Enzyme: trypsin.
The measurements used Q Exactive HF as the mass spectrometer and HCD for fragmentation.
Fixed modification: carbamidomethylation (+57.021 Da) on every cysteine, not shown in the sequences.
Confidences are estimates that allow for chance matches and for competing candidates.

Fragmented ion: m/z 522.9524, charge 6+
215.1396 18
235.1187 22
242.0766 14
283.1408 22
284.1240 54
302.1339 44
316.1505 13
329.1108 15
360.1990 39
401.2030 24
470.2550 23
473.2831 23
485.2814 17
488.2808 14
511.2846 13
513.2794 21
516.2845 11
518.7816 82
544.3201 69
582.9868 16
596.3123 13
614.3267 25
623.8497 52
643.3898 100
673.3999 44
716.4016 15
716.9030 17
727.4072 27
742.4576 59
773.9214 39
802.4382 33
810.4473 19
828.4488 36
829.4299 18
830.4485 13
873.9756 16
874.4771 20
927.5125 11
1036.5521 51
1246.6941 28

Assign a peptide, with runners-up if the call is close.
* TINRLETVDSGSISIDGKPLPHEGKELAR [99%]

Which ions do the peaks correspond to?
215.1396 → b2
235.1187 → PH internal
284.1240 → VDS-H2O internal
302.1339 → VDS internal
316.1505 → TVD internal
470.2550 → y8++
485.2814 → b4
488.2808 → y4
513.2794 → NRLE internal
516.2845 → y14+++
518.7816 → y9++
582.9868 → y16+++
623.8497 → y11++
673.3999 → y6
716.4016 → y13++
716.9030 → y13++ iso1
727.4072 → b6
773.9214 → y14++
802.4382 → y7
810.4473 → b7-H2O
828.4488 → b7
830.4485 → y15++
873.9756 → y16++
874.4771 → y16++ iso1
927.5125 → b8
1036.5521 → y9
1246.6941 → y11

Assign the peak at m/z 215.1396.
Peak m/z 215.1396 -> b2: the first 2 residues (TI), charge 1+.

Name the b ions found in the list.
b2, b4, b6, b7 and b8.

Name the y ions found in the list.
y4, y6, y7, y8, y9, y11, y13, y14, y15 and y16.

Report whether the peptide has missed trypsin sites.
2 skipped, after R4 and K25.